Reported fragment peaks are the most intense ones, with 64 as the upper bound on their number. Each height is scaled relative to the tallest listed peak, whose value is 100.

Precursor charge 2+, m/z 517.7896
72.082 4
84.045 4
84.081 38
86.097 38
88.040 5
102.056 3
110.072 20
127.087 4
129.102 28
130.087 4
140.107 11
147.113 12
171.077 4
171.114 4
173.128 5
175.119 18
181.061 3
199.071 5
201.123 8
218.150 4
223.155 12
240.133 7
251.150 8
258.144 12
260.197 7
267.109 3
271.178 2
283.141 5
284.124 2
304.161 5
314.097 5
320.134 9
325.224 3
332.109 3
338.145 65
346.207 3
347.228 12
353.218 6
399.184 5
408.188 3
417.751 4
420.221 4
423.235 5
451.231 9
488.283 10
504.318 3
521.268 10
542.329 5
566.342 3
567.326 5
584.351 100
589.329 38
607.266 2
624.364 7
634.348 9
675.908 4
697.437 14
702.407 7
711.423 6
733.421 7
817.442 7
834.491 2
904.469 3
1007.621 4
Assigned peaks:
| m/z | ion |
|---|---|
| 175.119 | y(1) |
| 584.351 | y(5) |
| 697.437 | y(6) |
| 834.491 | y(7) |
| 417.751 | y(7)^2 |
| 338.145 | b(3) |
| 451.231 | b(4) |
| 567.326 | y(5)-NH3 |
| 320.134 | b(3)-H2O |
| 423.235 | a(4) |
| 223.155 | HI-CO internal |
| 251.150 | HI internal |
| 267.109 | EH internal |
| 84.045 | imm E-H2O |
| 86.097 | imm L/I |
| 102.056 | imm E |
| 110.072 | imm H |
Shortlist:
- AEHIPAGK[Propionyl]R (fairly high)
Modified residues: propionylation on K8; Formula: C45H75N15O13; Theoretical neutral mass: 1033.5669 Da; Backbone bonds with an ion: 4 of 8; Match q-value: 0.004; From protein: PDZ and LIM domain protein 5 (PDLIM5, Q96HC4); Organism: Homo sapiens; Residues whose order the peaks leave open: A1-E2, P5-K8

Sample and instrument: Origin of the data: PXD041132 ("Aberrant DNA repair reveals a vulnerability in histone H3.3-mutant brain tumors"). The sample derives from Homo sapiens. Sample conditions: strain: U2OS; material: cells (histone gel bands from total extract). The peptides come from proteins digested with trypsin. The spectra come from Q Exactive HF, and fragmentation was by HCD.